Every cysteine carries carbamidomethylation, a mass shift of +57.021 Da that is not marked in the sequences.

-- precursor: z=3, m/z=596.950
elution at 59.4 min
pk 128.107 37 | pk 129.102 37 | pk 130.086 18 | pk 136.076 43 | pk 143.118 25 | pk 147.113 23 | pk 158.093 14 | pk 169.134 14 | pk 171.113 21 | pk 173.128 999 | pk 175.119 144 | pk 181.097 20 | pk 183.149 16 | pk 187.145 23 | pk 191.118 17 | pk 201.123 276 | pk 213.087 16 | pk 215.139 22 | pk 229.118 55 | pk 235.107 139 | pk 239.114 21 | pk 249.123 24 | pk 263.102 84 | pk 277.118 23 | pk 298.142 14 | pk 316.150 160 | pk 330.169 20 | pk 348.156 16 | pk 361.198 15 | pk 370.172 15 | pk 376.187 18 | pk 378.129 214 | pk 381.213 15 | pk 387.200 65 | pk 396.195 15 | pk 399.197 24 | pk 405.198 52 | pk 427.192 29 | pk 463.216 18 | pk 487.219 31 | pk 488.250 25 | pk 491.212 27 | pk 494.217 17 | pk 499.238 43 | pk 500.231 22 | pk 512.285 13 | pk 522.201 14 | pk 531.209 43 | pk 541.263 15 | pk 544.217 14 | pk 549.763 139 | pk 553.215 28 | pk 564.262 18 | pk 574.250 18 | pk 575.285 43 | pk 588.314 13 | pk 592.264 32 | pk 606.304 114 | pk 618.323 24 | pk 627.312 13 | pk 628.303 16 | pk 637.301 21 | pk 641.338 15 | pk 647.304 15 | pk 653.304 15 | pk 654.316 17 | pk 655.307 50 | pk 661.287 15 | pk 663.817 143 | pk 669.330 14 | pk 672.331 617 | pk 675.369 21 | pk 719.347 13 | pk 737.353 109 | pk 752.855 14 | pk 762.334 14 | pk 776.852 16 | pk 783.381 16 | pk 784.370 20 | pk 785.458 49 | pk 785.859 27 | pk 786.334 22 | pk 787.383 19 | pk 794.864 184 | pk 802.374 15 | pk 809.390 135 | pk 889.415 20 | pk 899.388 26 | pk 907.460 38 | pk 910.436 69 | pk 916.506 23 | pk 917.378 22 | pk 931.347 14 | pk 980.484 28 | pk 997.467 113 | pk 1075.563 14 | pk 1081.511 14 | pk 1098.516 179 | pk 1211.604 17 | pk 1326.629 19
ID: SLDFDITSTHPSTPDR 99%
PTMs: none
Share of listed intensity explained: 78%
Backbone bonds with an ion: 12 of 15
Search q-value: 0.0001
Source protein: M48 family metalloprotease (F7D13_16125, A0ABX6ELP9)
Position in protein: 237-252
Measured neutral mass: 1787.828 Da
Order not fixed by the main ion series: S1-L2, P11-S12, P14-D15
Fragment ions:
m/z 158.093: y1-NH3
m/z 173.128: a2
m/z 175.119: y1
m/z 187.145: int IT-CO
m/z 201.123: b2
m/z 213.087: int PD
m/z 215.139: int IT
m/z 229.118: int LD
m/z 235.107: int DF-CO
m/z 239.114: int TH
m/z 263.102: int DF
m/z 298.142: b3-H2O
m/z 316.150: b3
m/z 330.169: int DIT
m/z 370.172: y3-NH3
m/z 376.187: int LDF
m/z 378.129: int DFD
m/z 387.200: y3
m/z 396.195: y7-H2O++
m/z 405.198: y7++
m/z 427.192: int TSTH
m/z 463.216: b4
m/z 488.250: y4
m/z 491.212: int LDFD
m/z 499.238: y9++
m/z 549.763: y10++
m/z 606.304: y11++
m/z 654.316: y6-H2O
m/z 655.307: y6-NH3
m/z 663.817: y12++
m/z 672.331: y6
m/z 737.353: y13++
m/z 785.859: y14-H2O++
m/z 794.864: y14++
m/z 809.390: y7
m/z 910.436: y8
m/z 997.467: y9
m/z 1098.516: y10
m/z 1211.604: y11
m/z 1326.629: y12

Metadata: The sample was taken from Methylocystis hydrogenophila. Recorded for this sample: strain: SC2; material: cells. Enzymatic digestion was performed using trypsin. The spectra were recorded on Q Exactive.